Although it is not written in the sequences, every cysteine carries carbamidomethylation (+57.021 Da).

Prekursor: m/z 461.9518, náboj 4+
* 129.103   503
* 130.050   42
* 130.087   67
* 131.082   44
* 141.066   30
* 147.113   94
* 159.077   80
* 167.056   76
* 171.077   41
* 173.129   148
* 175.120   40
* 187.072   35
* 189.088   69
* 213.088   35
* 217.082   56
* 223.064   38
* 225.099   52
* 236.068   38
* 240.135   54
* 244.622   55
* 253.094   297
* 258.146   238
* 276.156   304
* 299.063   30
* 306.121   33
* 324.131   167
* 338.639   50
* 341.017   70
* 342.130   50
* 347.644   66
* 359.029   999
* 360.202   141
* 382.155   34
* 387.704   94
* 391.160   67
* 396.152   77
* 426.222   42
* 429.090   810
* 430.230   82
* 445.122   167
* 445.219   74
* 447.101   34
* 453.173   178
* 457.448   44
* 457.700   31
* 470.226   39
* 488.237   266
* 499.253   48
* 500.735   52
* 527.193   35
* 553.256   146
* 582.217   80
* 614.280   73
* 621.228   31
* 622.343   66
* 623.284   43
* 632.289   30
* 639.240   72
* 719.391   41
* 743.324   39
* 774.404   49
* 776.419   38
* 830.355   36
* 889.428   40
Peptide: DHAEEGTSEDGTKPDEK, 0.99
Modifications: none
Elemental formula: C73H113N21O35
Theoretical neutral mass: 1843.7708 Da
Mass error: +4.0 ppm
Share of listed intensity explained: 45%
Cleavages seen: 11 of 16
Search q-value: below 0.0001
Protein: G patch domain-containing protein 8 (GPATCH8, Q9UKJ3)
Protein positions: 321-337
Taxon: Homo sapiens
Measured neutral mass: 1843.778 Da
Identified fragments: 129.103 [y1-H2O], 130.087 [y1-NH3], 147.113 [y1], 225.099 [a2], 244.622 [y4^2], 253.094 [b2], 258.146 [y2-H2O], 276.156 [y2], 306.121 [b3-H2O], 324.131 [b3], 342.130 [internal PDE], 387.704 [y7^2], 445.219 [y8^2], 453.173 [b4], 457.448 [precursor-H2O^4], 457.700 [precursor-H2O^4 M+1], 470.226 [y4-H2O], 488.237 [y4], 500.735 [y9-H2O^2], 527.193 [b10-H2O^2], 553.256 [y10^2], 582.217 [b5], 621.228 [b6-H2O], 623.284 [y12-H2O^2], 632.289 [y12^2], 639.240 [b6], 774.404 [y7], 889.428 [y8]

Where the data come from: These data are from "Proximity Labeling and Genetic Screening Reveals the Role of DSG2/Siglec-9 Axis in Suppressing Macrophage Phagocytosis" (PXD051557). Biological source: Homo sapiens. Sample conditions: strain: A375 melanoma cell line; material: cells; extract: streptavidin enrichment of biotinylated proteins. Proteins were proteolysed with trypsin. Mass spectrometer Q Exactive, fragmentation HCD.